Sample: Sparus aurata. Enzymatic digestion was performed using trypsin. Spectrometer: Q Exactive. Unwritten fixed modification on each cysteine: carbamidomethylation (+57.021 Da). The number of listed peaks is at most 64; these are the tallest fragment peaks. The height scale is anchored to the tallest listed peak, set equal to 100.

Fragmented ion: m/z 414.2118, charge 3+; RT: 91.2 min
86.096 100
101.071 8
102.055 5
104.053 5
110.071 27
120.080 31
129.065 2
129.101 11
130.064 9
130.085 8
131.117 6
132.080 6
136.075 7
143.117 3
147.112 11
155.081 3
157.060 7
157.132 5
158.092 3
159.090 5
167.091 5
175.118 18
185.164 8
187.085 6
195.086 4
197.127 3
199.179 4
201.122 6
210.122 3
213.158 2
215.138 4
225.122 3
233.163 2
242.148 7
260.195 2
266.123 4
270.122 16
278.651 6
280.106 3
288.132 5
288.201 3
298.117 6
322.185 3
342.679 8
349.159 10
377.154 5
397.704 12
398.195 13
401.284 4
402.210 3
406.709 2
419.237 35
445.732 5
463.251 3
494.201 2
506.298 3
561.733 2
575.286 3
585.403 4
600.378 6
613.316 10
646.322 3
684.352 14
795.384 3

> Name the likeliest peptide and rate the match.
EWLQAGHPFR
How sure: secure
Alternatives: none close

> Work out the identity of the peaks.
m/z 86.096: imm L/I
m/z 101.071: imm Q
m/z 102.055: a1
m/z 110.071: imm H
m/z 120.080: imm F
m/z 129.065: internal AG
m/z 158.092: y1-NH3
m/z 159.090: imm W
m/z 167.091: internal GH-CO
m/z 175.118: y1
m/z 195.086: internal GH
m/z 210.122: y3++
m/z 242.148: internal LQ
m/z 266.123: internal AGH
m/z 278.651: y4++
m/z 288.132: a2
m/z 298.117: b2-H2O
m/z 322.185: y2
m/z 342.679: y6++
m/z 398.195: y7-NH3++
m/z 402.210: y3-NH3
m/z 406.709: y7++
m/z 419.237: y3
m/z 463.251: y8++
m/z 613.316: y5
m/z 684.352: y6
m/z 795.384: y7-NH3

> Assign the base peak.
m/z 86.096 = imm L/I; the immonium ion of leucine or isoleucine.